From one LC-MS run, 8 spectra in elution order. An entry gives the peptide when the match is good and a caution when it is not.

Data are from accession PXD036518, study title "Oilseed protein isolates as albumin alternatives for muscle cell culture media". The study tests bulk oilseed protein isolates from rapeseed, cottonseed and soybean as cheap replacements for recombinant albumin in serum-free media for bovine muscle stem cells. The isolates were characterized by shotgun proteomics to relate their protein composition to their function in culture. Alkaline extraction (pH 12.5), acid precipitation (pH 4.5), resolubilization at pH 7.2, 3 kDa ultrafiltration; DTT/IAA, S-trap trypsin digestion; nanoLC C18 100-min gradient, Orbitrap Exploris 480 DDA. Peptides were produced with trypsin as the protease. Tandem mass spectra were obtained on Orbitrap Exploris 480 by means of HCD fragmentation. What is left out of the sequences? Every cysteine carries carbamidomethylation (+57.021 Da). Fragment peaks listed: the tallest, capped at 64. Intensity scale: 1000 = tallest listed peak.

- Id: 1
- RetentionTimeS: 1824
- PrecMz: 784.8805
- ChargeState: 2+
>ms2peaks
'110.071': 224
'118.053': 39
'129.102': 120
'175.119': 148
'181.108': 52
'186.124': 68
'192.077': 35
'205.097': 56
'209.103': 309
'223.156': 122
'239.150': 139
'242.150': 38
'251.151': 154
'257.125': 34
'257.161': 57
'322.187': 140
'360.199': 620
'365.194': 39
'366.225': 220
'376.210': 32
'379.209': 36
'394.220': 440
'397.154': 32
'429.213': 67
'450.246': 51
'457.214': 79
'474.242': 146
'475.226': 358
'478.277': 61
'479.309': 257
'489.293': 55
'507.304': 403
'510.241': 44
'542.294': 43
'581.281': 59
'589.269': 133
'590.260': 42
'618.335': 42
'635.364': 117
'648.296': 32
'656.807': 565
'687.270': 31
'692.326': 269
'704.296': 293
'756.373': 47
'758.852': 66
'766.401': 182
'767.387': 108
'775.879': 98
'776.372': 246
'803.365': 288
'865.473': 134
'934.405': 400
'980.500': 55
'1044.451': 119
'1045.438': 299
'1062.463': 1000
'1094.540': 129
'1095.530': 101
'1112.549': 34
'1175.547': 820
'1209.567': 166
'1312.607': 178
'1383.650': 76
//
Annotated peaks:
* 110.071 = immonium H
* 175.119 = y1
* 181.108 = AH-CO internal
* 186.124 = b2
* 209.103 = AH internal
* 223.156 = HI-CO internal
* 239.150 = b3-H2O
* 242.150 = IQ internal
* 251.151 = HI internal
* 257.161 = b3
* 322.187 = AHI internal
* 360.199 = y3
* 366.225 = a4
* 376.210 = b4-H2O
* 379.209 = HIQ internal
* 394.220 = b4
* 450.246 = AHIQ internal
* 457.214 = y4-H2O
* 475.226 = y4
* 479.309 = a5
* 489.293 = b5-H2O
* 507.304 = b5
* 618.335 = b6-NH3
* 635.364 = b6
* 648.296 = y11-NH3 2+
* 656.807 = y11 2+
* 687.270 = y6-NH3
* 692.326 = y12 2+
* 704.296 = y6
* 756.373 = y13 2+
* 766.401 = b7
* 775.879 = parent-H2O 2+
* 776.372 = parent-NH3 2+
* 803.365 = y7
* 865.473 = b8
* 934.405 = y8
* 1044.451 = y9-H2O
* 1045.438 = y9-NH3
* 1062.463 = y9
* 1094.540 = b10
* 1175.547 = y10
* 1209.567 = b11
* 1312.607 = y11
* 1383.650 = y12
Suggested sequence: GKAHIQMVNDN(+0.98)GQR
Confidence in the match: 55%
Also possible: GKAHIQMVN(+0.98)DNGQR (40%)

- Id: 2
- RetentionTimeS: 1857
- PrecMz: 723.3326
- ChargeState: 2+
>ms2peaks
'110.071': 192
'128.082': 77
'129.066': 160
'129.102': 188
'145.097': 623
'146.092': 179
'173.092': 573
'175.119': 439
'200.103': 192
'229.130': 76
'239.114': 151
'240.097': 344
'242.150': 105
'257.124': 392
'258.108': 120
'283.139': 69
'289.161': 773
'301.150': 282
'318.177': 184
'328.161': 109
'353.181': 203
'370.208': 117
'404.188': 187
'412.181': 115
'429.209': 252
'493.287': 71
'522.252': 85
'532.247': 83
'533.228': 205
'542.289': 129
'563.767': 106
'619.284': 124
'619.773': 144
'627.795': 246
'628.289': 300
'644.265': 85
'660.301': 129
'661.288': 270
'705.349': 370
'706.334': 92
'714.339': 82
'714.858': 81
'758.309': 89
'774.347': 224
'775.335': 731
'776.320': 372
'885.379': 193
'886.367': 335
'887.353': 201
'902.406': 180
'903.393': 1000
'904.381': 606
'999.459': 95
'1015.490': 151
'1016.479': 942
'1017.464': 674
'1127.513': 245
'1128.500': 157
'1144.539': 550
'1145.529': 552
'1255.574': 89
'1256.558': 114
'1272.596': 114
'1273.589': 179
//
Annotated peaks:
* 145.097 = a2
* 173.092 = b2
* 175.119 = y1
* 200.103 = AQ internal
* 229.130 = QQ-CO internal
* 242.150 = QL internal
* 257.124 = QQ internal
* 258.108 = QQ(+0.98) internal
* 283.139 = b3-H2O
* 289.161 = y2
* 301.150 = b3
* 328.161 = AQQ internal
* 370.208 = QQL internal
* 404.188 = y3
* 412.181 = b4-NH3
* 429.209 = b4
* 533.228 = y4
* 542.289 = b5
* 628.289 = y10-H2O 2+
* 644.265 = y5-NH3
* 661.288 = y5
* 714.339 = parent-H2O 2+
* 758.309 = y6-H2O
* 776.320 = y6
* 886.367 = y7-H2O
* 887.353 = y7-NH3
* 904.381 = y7
* 999.459 = y8-H2O
* 1017.464 = y8
* 1127.513 = y9-H2O
* 1128.500 = y9-NH3
* 1145.529 = y9
* 1255.574 = y10-H2O
* 1256.558 = y10-NH3
* 1273.589 = y10
Suggested sequence: TAQQLQN(+0.98)QQ(+0.98)DNR
Confidence in the match: 30%
Also possible: TAQQLQ(+0.98)NQQ(+0.98)DNR (25%); TAQQLQN(+0.98)Q(+0.98)QDNR (15%); TAQQLQNQQ(+0.98)DNR at M+1 (15%); other (15%)

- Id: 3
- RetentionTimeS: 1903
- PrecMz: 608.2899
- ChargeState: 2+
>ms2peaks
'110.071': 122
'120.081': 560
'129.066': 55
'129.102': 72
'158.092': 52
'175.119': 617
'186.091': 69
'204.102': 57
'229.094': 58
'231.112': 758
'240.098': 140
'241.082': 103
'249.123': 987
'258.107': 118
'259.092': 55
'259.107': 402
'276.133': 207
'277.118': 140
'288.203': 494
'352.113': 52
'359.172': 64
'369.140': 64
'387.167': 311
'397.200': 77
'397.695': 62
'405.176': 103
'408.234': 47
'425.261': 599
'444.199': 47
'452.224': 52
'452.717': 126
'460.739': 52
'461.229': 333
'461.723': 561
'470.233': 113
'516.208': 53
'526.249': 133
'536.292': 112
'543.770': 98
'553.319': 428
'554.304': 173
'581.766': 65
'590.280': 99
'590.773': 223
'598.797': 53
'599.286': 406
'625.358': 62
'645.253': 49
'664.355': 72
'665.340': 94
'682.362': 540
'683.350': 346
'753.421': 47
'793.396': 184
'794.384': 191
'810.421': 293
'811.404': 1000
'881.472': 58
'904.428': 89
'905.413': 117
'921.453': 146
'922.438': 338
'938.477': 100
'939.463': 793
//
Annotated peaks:
* 110.071 = immonium H
* 120.081 = immonium F
* 158.092 = y1-NH3
* 175.119 = y1
* 241.082 = Q(+0.98)E-H2O internal
* 249.123 = a2
* 258.107 = QQ(+0.98) internal
* 259.092 = Q(+0.98)E internal
* 259.107 = b2-H2O
* 276.133 = FQ internal
* 277.118 = b2
* 288.203 = y2
* 387.167 = b3-H2O
* 397.200 = y6-H2O 2+
* 397.695 = y6-NH3 2+
* 405.176 = b3
* 408.234 = y3-NH3
* 425.261 = y3
* 461.229 = y7-H2O 2+
* 461.723 = y7-NH3 2+
* 470.233 = y7 2+
* 516.208 = b4-H2O
* 536.292 = y4-NH3
* 543.770 = y8 2+
* 553.319 = y4
* 599.286 = parent-H2O 2+
* 645.253 = b5-H2O
* 664.355 = y5-H2O
* 665.340 = y5-NH3
* 682.362 = y5
* 793.396 = y6-H2O
* 794.384 = y6-NH3
* 811.404 = y6
* 921.453 = y7-H2O
* 922.438 = y7-NH3
* 939.463 = y7
Suggested sequence: EFQQ(+0.98)EQHLR
Confidence in the match: 95%
Also possible: none
PTMs: deamidation on Q4 | Error: -2.3 ppm | Explained intensity: 75% | Cleavages seen: 8 of 8

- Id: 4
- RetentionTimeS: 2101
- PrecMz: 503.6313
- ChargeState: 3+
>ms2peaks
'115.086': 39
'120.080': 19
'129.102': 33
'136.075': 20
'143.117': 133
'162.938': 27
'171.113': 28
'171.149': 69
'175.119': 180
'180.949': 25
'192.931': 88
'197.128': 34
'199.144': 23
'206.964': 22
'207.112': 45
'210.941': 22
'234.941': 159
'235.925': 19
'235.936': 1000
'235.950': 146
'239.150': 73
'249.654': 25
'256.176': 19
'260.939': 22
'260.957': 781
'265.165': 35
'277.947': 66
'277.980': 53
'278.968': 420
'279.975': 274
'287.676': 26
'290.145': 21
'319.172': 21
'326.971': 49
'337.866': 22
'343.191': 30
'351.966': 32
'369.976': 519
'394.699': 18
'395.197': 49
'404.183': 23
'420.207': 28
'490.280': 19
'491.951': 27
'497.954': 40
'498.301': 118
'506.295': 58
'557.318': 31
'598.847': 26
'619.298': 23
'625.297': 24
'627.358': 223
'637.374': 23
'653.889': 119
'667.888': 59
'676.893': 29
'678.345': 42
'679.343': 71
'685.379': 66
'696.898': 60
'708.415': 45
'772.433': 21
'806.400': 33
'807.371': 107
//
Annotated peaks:
* 120.080 = b2-NH3 2+
* 175.119 = y1
* 239.150 = b2-NH3
* 249.654 = y4 2+
* 256.176 = b2
* 343.191 = b6 2+
* 497.954 = parent-NH3 3+
* 498.301 = y4
* 506.295 = b9 2+
* 557.318 = b5
* 598.847 = y10 2+
* 627.358 = y11 2+
* 637.374 = y5-NH3
* 667.888 = b12 2+
* 685.379 = b6
* 696.898 = y12-NH3 2+
* 708.415 = y6-NH3
Suggested sequence: VRGPFQVARPP(+15.99)LR
Confidence in the match: 25%
Also possible: VRGPFQVARPP(+15.99)IR (25%); VRGPFQVARP(+15.99)PLR (25%); other (25%)

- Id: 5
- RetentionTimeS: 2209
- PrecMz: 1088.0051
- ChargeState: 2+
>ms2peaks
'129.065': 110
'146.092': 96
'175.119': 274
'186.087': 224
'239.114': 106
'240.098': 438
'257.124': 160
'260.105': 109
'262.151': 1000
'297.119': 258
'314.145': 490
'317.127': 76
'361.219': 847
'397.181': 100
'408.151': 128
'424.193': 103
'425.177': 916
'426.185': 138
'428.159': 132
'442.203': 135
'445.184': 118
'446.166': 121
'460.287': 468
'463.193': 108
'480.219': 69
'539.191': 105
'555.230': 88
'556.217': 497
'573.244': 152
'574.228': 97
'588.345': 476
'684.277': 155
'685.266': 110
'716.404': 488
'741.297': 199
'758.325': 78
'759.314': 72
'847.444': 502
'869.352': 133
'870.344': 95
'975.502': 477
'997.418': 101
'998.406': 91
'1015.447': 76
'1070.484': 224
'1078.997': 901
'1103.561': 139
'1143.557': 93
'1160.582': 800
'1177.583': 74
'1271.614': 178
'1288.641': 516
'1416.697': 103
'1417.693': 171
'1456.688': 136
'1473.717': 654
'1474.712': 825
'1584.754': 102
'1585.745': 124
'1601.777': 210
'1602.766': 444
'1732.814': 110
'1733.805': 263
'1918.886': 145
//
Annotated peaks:
* 175.119 = y1
* 186.087 = QG internal
* 239.114 = b2-H2O
* 240.098 = b2-NH3
* 257.124 = b2
* 260.105 = QM internal
* 262.151 = y2
* 297.119 = b3-NH3
* 314.145 = b3
* 317.127 = GQM internal
* 361.219 = y3
* 424.193 = b4-H2O
* 425.177 = b4-NH3
* 442.203 = b4
* 445.184 = QGQM internal
* 460.287 = y4
* 555.230 = b5-H2O
* 556.217 = b5-NH3
* 573.244 = b5
* 588.345 = y5
* 684.277 = b6-H2O
* 685.266 = b6-NH3
* 716.404 = y6
* 741.297 = b7-H2O
* 759.314 = b7
* 847.444 = y7
* 869.352 = b8-H2O
* 870.344 = b8-NH3
* 975.502 = y8
* 997.418 = b9-H2O
* 998.406 = b9-NH3
* 1078.997 = parent-H2O 2+
* 1103.561 = y9
* 1143.557 = y10-NH3
* 1160.582 = y10
* 1271.614 = y11-NH3
* 1288.641 = y11
* 1416.697 = y12
* 1417.693 = y12 isotope
* 1456.688 = y13-NH3
* 1473.717 = y13
* 1474.712 = y13 isotope
* 1584.754 = y14-H2O
* 1585.745 = y14-NH3
* 1602.766 = y14
* 1733.805 = y15
* 1918.886 = y17
Suggested sequence: QQGQMQ(+0.98)GQQGQQMQQVVSR
Confidence in the match: 55%
Also possible: QQGQMQGQ(+0.98)QGQQMQQVVSR (45%)
Source protein: Bifunctional inhibitor/plant lipid transfer protein/seed storage helical domain-containing protein (HID58_001665, A0ABQ8EK46) | Organism: Brassica napus

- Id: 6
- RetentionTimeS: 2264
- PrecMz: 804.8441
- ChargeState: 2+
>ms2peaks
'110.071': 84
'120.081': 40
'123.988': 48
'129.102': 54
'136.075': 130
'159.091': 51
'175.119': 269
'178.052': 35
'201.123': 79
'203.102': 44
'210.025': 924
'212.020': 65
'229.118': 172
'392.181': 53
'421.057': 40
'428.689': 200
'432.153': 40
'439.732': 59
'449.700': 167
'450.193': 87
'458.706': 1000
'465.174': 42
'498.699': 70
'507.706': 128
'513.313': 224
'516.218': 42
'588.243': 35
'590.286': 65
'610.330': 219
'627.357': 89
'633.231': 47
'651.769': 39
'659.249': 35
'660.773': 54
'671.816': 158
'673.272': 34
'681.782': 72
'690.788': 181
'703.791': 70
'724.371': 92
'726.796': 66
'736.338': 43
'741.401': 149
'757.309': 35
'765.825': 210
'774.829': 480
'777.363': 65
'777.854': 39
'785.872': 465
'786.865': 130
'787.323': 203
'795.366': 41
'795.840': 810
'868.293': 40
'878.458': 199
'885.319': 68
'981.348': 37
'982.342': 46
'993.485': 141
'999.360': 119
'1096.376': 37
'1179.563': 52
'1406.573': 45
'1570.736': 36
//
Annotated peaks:
* 110.071 = immonium H
* 136.075 = immonium Y
* 159.091 = immonium W
* 175.119 = y1
* 439.732 = y7 2+
* 465.174 = YWD internal
* 513.313 = y4
* 590.286 = y9 2+
* 610.330 = y5-NH3
* 627.357 = y5
* 671.816 = y10 2+
* 724.371 = y6-NH3
* 741.401 = y6
* 795.840 = parent-H2O 2+
* 868.293 = b6
* 878.458 = y7
* 982.342 = b7
* 993.485 = y8
* 1096.376 = b8
* 1179.563 = y9
Suggested sequence: VEYWDHNNPQIR + a calcium ion in place of two protons (+37.947 Da) (site open)
Confidence in the match: 90%
Also possible: none

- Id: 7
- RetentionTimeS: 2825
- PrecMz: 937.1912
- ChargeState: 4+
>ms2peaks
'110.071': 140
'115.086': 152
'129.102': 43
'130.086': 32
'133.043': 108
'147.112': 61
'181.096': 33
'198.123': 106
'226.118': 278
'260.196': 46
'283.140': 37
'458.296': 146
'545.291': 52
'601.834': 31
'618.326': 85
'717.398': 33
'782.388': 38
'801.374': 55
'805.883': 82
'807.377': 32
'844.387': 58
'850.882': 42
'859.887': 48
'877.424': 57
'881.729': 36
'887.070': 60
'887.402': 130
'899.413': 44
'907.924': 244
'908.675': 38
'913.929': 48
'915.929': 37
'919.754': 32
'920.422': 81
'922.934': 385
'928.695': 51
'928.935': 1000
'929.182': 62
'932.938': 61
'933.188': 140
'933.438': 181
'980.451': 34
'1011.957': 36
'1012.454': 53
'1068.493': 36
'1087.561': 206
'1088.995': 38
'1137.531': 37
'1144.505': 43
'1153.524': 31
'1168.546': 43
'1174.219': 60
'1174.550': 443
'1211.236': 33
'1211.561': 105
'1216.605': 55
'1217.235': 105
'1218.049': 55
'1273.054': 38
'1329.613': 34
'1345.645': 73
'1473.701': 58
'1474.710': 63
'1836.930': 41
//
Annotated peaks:
* 110.071 = immonium H
* 129.102 = y1-H2O
* 130.086 = y1-NH3
* 133.043 = immonium C(cam)
* 147.112 = y1
* 260.196 = y2
* 283.140 = QGP internal
* 458.296 = y4
* 545.291 = b10 2+
* 601.834 = b11 2+
* 618.326 = y5
* 717.398 = y6
* 782.388 = b7
* 805.883 = y13 2+
* 877.424 = y7
* 887.070 = b22 3+
* 887.402 = b22 3+ isotope
* 932.938 = parent-NH3 4+
* 933.188 = parent-NH3 4+ isotope
* 933.438 = parent-NH3 4+ 2nd isotope
* 1011.957 = b17 2+
* 1012.454 = b17 2+ isotope
* 1068.493 = b18 2+
* 1087.561 = y9
* 1216.605 = y10
* 1345.645 = y11
* 1473.701 = y12
* 1474.710 = y12 isotope
Suggested sequence: SQGPQQRPPLLQQCCN(+0.98)ELHQEEPLCVCPTLK
Confidence in the match: 70%
Also possible: SQGPQQRPPLLQQ(+0.98)CCNELHQEEPLCVCPTLK (10%); SQGPQQRPPLLQ(+0.98)QCCNELHQEEPLCVCPTLK (10%)

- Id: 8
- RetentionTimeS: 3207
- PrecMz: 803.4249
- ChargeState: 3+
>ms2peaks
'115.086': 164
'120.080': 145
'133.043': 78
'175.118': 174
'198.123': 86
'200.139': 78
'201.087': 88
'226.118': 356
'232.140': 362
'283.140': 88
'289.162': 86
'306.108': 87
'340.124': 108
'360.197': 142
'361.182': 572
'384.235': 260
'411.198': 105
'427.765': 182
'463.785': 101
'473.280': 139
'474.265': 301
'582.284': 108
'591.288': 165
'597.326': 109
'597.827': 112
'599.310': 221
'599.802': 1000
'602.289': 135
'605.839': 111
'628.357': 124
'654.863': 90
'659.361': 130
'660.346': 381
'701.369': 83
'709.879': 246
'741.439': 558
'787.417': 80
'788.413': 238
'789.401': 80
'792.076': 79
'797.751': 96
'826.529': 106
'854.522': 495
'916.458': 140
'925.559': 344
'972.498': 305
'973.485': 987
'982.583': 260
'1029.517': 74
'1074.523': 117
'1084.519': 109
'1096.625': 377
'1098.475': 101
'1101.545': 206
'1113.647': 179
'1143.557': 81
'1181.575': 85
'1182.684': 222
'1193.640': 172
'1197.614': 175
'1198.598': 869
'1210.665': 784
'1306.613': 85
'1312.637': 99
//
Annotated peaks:
* 120.080 = immonium F
* 175.118 = y1
* 198.123 = PQ-CO internal
* 200.139 = a2
* 226.118 = PQ internal
* 232.140 = y2
* 283.140 = PQG internal
* 361.182 = y3
* 384.235 = b3
* 411.198 = PQGQ internal
* 427.765 = b7 2+
* 474.265 = y4
* 591.288 = y10-NH3 2+
* 597.326 = b11-NH3 2+
* 597.827 = b11-NH3 2+ isotope
* 599.802 = y10 2+
* 605.839 = b11 2+
* 628.357 = b5
* 660.346 = y5
* 709.879 = b13-NH3 2+
* 741.439 = b6
* 788.413 = y6
* 797.751 = parent-NH3 3+
* 826.529 = a7
* 854.522 = b7
* 916.458 = y7
* 925.559 = b8
* 973.485 = y8
* 982.583 = b9
* 1084.519 = y9-NH3
* 1096.625 = b10
* 1101.545 = y9
* 1181.575 = y10-NH3
* 1193.640 = b11-NH3
* 1198.598 = y10
* 1210.665 = b11
* 1312.637 = y11
Suggested sequence: NLRPFLLAGNNPQGQQWLQ(+0.98)GR
Confidence in the match: 40%
Also possible: NLRPFLIAGNNPQGQQWLQ(+0.98)GR (40%); NLRPFLLAGNNPQGQQ(+0.98)WLQGR (5%); NLRPFLLAGNNPQGQ(+0.98)QWLQGR (5%)